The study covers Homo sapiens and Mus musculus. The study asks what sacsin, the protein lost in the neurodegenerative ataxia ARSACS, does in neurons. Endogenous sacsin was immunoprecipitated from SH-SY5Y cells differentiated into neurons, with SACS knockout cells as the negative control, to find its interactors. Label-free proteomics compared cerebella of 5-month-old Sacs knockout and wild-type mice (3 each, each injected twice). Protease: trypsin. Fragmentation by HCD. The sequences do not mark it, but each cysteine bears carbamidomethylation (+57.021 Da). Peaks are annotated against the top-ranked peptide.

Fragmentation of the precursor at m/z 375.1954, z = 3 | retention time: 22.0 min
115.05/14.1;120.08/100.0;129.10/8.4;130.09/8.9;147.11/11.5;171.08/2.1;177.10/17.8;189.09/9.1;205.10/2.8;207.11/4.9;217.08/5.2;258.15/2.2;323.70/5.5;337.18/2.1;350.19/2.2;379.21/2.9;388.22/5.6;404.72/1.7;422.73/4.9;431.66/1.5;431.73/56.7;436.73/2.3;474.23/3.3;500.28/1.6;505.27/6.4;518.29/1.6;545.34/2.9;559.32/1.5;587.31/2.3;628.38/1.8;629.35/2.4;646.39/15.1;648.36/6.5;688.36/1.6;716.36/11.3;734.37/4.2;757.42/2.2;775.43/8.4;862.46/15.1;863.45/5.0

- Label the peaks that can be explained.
  147.11 [y1]; 545.34 [y4]; 646.39 [y5]; 323.70 [y5^2+]; 775.43 [y6]; 388.22 [y6^2+]; 862.46 [y7]; 431.73 [y7^2+]; 505.27 [y8^2+]; 337.18 [y8^3+]; 115.05 [b2]; 129.10 [y1-18]; 130.09 [y1-17]; 258.15 [y2-18]; 628.38 [y5-18]; 757.42 [y6-18]; 379.21 [y6-18^2+]; 422.73 [y7-18^2+]; 177.10 [int GF-28]; 189.09 [int SE-28]; 205.10 [int GF]; 217.08 [int SE]; 474.23 [int SETR]; 500.28 [int ETRI]; 120.08 [imm F]

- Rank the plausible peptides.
  GGFSETRIEK (almost certain, 99%)